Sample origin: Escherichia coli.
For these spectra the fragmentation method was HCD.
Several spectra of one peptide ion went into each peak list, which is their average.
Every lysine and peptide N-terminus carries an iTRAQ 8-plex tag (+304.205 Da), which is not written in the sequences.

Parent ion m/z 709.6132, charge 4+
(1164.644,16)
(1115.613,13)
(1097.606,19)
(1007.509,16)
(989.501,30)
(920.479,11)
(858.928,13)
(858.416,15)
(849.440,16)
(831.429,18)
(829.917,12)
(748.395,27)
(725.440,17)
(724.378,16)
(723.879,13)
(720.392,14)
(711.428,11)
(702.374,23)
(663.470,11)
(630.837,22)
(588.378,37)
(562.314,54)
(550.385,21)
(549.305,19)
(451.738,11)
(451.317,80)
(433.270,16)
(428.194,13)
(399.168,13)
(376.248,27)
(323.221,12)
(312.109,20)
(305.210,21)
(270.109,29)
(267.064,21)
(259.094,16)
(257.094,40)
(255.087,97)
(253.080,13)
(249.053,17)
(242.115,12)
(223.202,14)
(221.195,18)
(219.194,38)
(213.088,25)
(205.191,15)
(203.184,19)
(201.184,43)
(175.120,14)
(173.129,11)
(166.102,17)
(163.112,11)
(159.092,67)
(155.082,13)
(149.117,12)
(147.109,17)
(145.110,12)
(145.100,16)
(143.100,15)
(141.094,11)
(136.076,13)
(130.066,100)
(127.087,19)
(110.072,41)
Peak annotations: 451.317 = y1+ | 588.378 = y2+ | 725.440 = y3+ | 1097.606 = y7+ | 549.305 = y7++ | 630.837 = y8++ | 723.879 = y9++ | 829.917 = y11++ | 858.416 = y12++ | 376.248 = b1+ | 433.270 = b2+ | 562.314 = b3+ | 748.395 = b4+ | 849.440 = b5+ | 920.479 = b6+ | 1007.509 = b7+ | 831.429 = b5-H2O+ | 989.501 = b7-H2O+ | 720.392 = a4+ | 270.109 = int(GPD) | 399.168 = int(PDW) | 110.072 = imm(H) | 136.076 = imm(Y) | 159.092 = imm(W) | 305.210 = intact tag | 724.378 = y9++ isotope | 858.928 = y12++ isotope
Proposed sequence: AGEWTASIGPDWYGTDVHHK
Chance of being right: 99%
Modified residues: only the fixed ones; Theoretical neutral mass: 2834.4238 Da; Matched intensity: 46%; Bonds covered: 15 of 19; Protein match: Glyoxylate/hydroxypyruvate reductase B (ghrB, P37666); Protein's organism: Escherichia coli